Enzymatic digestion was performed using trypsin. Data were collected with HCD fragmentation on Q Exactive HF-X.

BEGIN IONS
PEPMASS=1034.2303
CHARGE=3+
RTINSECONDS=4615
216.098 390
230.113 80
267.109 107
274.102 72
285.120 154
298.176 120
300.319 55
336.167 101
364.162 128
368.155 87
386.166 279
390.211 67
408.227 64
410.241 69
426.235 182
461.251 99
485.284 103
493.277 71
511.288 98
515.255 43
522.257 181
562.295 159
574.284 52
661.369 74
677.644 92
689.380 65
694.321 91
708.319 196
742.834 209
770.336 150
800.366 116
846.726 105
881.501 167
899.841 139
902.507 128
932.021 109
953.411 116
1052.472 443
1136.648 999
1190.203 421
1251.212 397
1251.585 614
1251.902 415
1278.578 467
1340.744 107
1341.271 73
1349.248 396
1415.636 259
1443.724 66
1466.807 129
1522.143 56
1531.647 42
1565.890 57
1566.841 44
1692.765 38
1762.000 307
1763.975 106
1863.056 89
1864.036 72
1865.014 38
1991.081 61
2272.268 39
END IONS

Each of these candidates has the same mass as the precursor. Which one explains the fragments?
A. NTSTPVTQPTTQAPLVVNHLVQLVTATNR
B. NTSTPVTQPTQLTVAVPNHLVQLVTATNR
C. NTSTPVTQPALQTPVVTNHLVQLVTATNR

C = NTSTPVTQPALQTPVVTNHLVQLVTATNR.

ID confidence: 0.99
Peak assignments:
- y(3)+, 390.211
- y(4)+, 461.251
- y(5)+, 562.295
- y(6)+, 661.369
- y(8)+, 902.507
- y(13)+, 1466.807
- y(14)+, 1565.890
- y(16)+, 1762.000
- y(16)++, 881.501
- y(17)+, 1863.056
- y(17)++, 932.021
- y(18)+, 1991.081
- y(21)+, 2272.268
- y(21)++, 1136.648
- y(23)++, 1251.212
- y(25)++, 1349.248
- b(2)+, 216.098
- y(25)-NH3++, 1340.744
- b(3)-H2O+, 285.120
- b(4)-H2O+, 386.166
- internal TQ, 230.113
- internal TPV, 298.176
- internal QPAL, 410.241
- internal PVTQ, 426.235
- internal PALQT, 511.288